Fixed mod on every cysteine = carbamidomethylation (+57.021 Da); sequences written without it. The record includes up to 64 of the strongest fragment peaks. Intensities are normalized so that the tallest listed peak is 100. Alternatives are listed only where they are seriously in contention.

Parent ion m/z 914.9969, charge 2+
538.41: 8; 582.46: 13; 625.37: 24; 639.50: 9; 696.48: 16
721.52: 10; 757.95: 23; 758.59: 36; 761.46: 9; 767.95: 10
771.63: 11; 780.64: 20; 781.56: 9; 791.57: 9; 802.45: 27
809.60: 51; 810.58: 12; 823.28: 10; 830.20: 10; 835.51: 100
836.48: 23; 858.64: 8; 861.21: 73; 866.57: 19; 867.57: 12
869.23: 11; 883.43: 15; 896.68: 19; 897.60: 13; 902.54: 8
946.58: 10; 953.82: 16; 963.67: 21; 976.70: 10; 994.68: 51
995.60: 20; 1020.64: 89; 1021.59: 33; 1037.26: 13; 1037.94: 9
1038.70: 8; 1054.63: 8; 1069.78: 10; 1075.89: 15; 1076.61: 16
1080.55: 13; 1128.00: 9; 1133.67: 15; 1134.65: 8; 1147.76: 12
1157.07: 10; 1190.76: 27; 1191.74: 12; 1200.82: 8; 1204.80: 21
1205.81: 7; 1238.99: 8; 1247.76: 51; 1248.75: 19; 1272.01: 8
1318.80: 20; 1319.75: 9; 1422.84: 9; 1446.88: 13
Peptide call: VAVLGAAGGIGQPLSMLM[Oxidation]K
Reliability: 75%
Next best: VAVLGAAGGIGQPLSM[Oxidation]LMK (25%)
Too few site-determining ions to place the modification firmly.
Annotated peaks for the leading candidate:
538.41,y4
625.37,y5
835.51,y7
963.67,y8
1020.64,y9
1133.67,y10
1190.76,y11
1247.76,y12
1318.80,y13
1446.88,y15
780.64,y16^2
830.20,y17^2
582.46,b7
639.50,b8
696.48,b9
809.60,b10
866.57,b11
994.68,b12
1204.80,b14
1422.84,b16
946.58,y8-17
791.57,b10-18
976.70,b12-18
810.58,b10 M+1
836.48,y7 M+1
867.57,b11 M+1
995.60,b12 M+1
1021.59,y9 M+1
1134.65,y10 M+1
1191.74,y11 M+1
1205.81,b14 M+1
1248.75,y12 M+1
1319.75,y13 M+1

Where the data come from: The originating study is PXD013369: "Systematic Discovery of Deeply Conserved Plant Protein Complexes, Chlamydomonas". Sample organism: Chlamydomonas reinhardtii. The sample: run type: fraction series; strain: UTEX 2337 (cell wall-less); material: whole cells; extract: nuclear extract (CelLytic PN kit); method: size exclusion fractionation (BioSep-SEC-s4000), Orbitrap Fusion; fraction: 34. The protein sample was treated with trypsin for digestion. The fragment scans are low resolution (about ±0.5 m/z).